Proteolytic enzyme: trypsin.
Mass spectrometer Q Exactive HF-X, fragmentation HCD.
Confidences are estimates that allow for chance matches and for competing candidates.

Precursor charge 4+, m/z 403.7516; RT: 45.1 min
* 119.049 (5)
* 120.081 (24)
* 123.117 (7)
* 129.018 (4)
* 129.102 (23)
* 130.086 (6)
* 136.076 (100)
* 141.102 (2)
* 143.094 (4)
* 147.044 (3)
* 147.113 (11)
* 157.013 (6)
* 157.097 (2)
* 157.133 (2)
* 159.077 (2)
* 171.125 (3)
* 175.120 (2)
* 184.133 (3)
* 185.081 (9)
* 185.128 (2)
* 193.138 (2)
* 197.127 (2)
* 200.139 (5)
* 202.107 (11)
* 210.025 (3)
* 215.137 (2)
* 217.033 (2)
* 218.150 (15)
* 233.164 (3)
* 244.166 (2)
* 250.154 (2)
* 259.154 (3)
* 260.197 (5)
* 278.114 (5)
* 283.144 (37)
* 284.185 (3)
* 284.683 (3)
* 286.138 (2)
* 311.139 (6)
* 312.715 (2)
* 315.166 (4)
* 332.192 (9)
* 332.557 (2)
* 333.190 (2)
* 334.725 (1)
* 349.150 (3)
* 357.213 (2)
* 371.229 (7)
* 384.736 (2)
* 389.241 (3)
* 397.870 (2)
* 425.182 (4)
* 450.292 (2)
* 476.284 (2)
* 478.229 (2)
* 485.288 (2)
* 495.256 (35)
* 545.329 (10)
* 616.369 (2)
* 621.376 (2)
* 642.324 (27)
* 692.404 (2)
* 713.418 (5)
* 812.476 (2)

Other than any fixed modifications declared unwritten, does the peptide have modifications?
No reportable modification.

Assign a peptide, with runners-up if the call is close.
#1 IAKYPVKVPAGVEIK [very strong]

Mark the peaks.
147.11 is y1, 260.20 is y2, 389.24 is y3, 545.33 is y5, 616.37 is y6, 713.42 is y7, 357.21 is y7++, 812.48 is y8, 185.13 is b2, 476.28 is b4, 450.29 is b8++, 129.10 is y1-H2O, 130.09 is y1-NH3, 371.23 is y3-H2O, 157.13 is a2, 286.14 is int GVE, 136.08 is imm Y

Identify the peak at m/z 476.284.
The peak at m/z 476.284 comes from b4, that is, the first 4 residues (IAKY), charge 1+.